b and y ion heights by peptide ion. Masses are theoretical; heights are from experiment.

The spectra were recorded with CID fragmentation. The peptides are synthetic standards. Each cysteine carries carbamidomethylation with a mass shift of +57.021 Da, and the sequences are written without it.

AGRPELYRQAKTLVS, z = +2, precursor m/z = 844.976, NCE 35
-----
285.167 : 8% = b3
318.202 : 1% = y3
382.220 : 4% = b4
394.208 : 5% = b7 2+
419.250 : 1% = y4
451.775 : 6% = y8 2+
472.259 : 3% = b8 2+
511.262 : 18% = b5
533.306 : 4% = y9 2+
536.288 : 4% = b9 2+
547.345 : 3% = y5
571.807 : 5% = b10 2+
589.848 : 3% = y10 2+
618.382 : 6% = y6
624.346 : 19% = b6
635.854 : 17% = b11 2+
654.370 : 4% = y11 2+
686.378 : 4% = b12 2+
702.896 : 7% = y12 2+
742.920 : 28% = b13 2+
746.441 : 2% = y7
780.946 : 12% = y13 2+
787.410 : 5% = b7
792.454 : 100% = b14 2+
809.457 : 19% = y14 2+
902.542 : 5% = y8
943.511 : 5% = b8
1065.605 : 5% = y9
1071.569 : 1% = b9
1142.607 : 5% = b10
1178.689 : 22% = y10
1404.785 : 34% = y12
-----

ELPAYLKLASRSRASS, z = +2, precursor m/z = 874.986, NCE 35
-----
340.187 : 3% = b3
411.224 : 3% = b4
420.220 : 7% = y4
467.757 : 2% = y9 2+
500.297 : 4% = b9 2+
507.252 : 10% = y5
531.804 : 2% = y10 2+
574.287 : 11% = b5
588.346 : 3% = y11 2+
621.864 : 4% = b11 2+
663.353 : 3% = y6
665.380 : 4% = b12 2+
669.878 : 13% = y12 2+
687.371 : 11% = b6
705.397 : 7% = y13 2+
743.430 : 24% = b13 2+
750.385 : 7% = y7
753.923 : 59% = y14 2+
778.949 : 11% = b14 2+
810.465 : 100% = y15 2+
815.466 : 8% = b7
821.422 : 18% = y8
822.465 : 68% = b15 2+
928.550 : 8% = b8
934.506 : 6% = y9
999.587 : 7% = b9
1062.601 : 6% = y10
1086.619 : 2% = b10
1175.686 : 6% = y11
1242.720 : 7% = b11
1329.753 : 1% = b12
1338.749 : 2% = y12
1506.839 : 1% = y14
-----

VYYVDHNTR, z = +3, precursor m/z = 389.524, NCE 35
-----
263.139 : 13% = b2
264.138 : 3% = y4 2+
321.651 : 1% = y5 2+
371.186 : 4% = y6 2+
452.717 : 100% = y7 2+
534.249 : 24% = y8 2+
-----

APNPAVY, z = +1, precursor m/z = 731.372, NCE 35
-----
281.150 : 3% = y2
283.140 : 7% = b3
380.193 : 4% = b4
449.239 : 24% = y4
451.230 : 14% = b5
550.298 : 100% = b6
563.282 : 5% = y5
660.335 : 2% = y6
-----

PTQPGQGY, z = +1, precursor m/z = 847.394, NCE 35
-----
327.166 : 2% = b3
367.161 : 2% = y3
424.219 : 2% = b4
481.241 : 1% = b5
521.235 : 100% = y5
609.299 : 12% = b6
649.294 : 11% = y6
666.321 : 8% = b7
-----

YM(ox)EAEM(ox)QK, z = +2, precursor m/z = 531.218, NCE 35
-----
275.171 : 2% = y2
311.106 : 23% = b2
311.647 : 3% = y5 2+
376.168 : 3% = y6 2+
422.207 : 11% = y3
440.149 : 12% = b3
449.686 : 11% = y7 2+
511.186 : 8% = b4
551.249 : 14% = y4
622.286 : 26% = y5
640.228 : 4% = b5
751.329 : 100% = y6
787.264 : 3% = b6
898.365 : 4% = y7
915.322 : 5% = b7
-----

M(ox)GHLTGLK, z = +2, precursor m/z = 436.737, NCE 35
-----
147.113 : 12% = y1
205.064 : 6% = b2
228.107 : 2% = b4 2+
260.197 : 4% = y2
278.631 : 4% = b5 2+
307.142 : 2% = b6 2+
317.218 : 10% = y3
334.708 : 100% = y6 2+
342.123 : 11% = b3
363.684 : 6% = b7 2+
418.266 : 70% = y4
455.207 : 10% = b4
531.350 : 33% = y5
556.255 : 9% = b5
613.276 : 5% = b6
668.409 : 20% = y6
725.430 : 12% = y7
726.360 : 36% = b7
-----

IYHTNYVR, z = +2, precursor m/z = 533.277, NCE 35
-----
175.119 : 5% = y1
258.134 : 3% = b4 2+
274.187 : 3% = y2
276.150 : 2% = y4 2+
277.155 : 4% = b2
395.204 : 100% = y6 2+
396.687 : 3% = b6 2+
414.214 : 18% = b3
437.251 : 4% = y3
446.222 : 3% = b7 2+
476.735 : 21% = y7 2+
515.261 : 52% = b4
551.294 : 12% = y4
629.304 : 2% = b5
652.341 : 33% = y5
789.400 : 28% = y6
792.367 : 4% = b6
891.436 : 5% = b7
952.464 : 1% = y7
-----

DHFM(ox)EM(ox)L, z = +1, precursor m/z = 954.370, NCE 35
-----
279.137 : 2% = y2
400.162 : 29% = b3
408.180 : 7% = y3
547.197 : 36% = b4
555.215 : 20% = y4
676.240 : 78% = b5
702.284 : 70% = y5
823.275 : 100% = b6
839.343 : 41% = y6
-----

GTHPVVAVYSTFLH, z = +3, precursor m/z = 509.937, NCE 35
-----
156.077 : 2% = y1
159.076 : 2% = b2
197.098 : 2% = b4 2+
246.632 : 2% = b5 2+
259.142 : 4% = y4 2+
269.161 : 7% = y2
296.135 : 4% = b3
302.658 : 7% = y5 2+
331.685 : 14% = b7 2+
381.219 : 100% = b8 2+
384.190 : 64% = y6 2+
393.188 : 5% = b4
416.229 : 45% = y3
433.724 : 21% = y7 2+
462.751 : 88% = b9 2+
469.243 : 7% = y8 2+
492.257 : 69% = b5
517.277 : 32% = y4
518.777 : 3% = y9 2+
556.790 : 21% = b11 2+
568.311 : 21% = y10 2+
591.325 : 14% = b6
604.309 : 83% = y5
616.837 : 8% = y11 2+
630.325 : 22% = b12 2+
662.362 : 55% = b7
685.367 : 3% = y12 2+
686.867 : 7% = b13 2+
735.891 : 3% = y13 2+
761.430 : 86% = b8
767.372 : 72% = y6
866.441 : 4% = y7
924.494 : 6% = b9
-----

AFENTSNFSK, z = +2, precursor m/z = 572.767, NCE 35
-----
219.113 : 36% = b2
234.145 : 13% = y2
348.155 : 15% = b3
381.213 : 18% = y3
462.198 : 8% = b4
463.714 : 18% = y8 2+
495.256 : 21% = y4
537.249 : 26% = y9 2+
582.288 : 44% = y5
650.278 : 5% = b6
683.336 : 26% = y6
764.321 : 5% = b7
797.379 : 69% = y7
911.389 : 8% = b8
926.421 : 100% = y8
998.421 : 5% = b9
-----

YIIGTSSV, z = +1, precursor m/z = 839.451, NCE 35
-----
277.155 : 4% = b2
292.150 : 2% = y3
390.239 : 4% = b3
393.198 : 4% = y4
447.260 : 5% = b4
450.219 : 21% = y5
548.308 : 28% = b5
563.304 : 100% = y6
635.340 : 23% = b6
676.388 : 6% = y7
722.372 : 26% = b7
-----

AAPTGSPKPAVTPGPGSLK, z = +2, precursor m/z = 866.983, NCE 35
-----
485.235 : 5% = b6
501.303 : 6% = y5
558.325 : 4% = y6
576.343 : 2% = y12 2+
624.869 : 3% = y13 2+
655.377 : 44% = y7
668.385 : 4% = y14 2+
696.896 : 3% = y15 2+
710.383 : 3% = b8
737.388 : 2% = b17 2+
756.425 : 19% = y8
795.946 : 100% = y17 2+
807.436 : 1% = b9
831.465 : 6% = y18 2+
855.493 : 3% = y9
926.531 : 1% = y10
977.541 : 10% = b11
1023.583 : 42% = y11
1078.589 : 30% = b12
1151.678 : 4% = y12
1232.663 : 4% = b14
1248.731 : 37% = y13
1335.763 : 3% = y14
1392.785 : 4% = y15
1473.770 : 1% = b17
1493.832 : 2% = y16
-----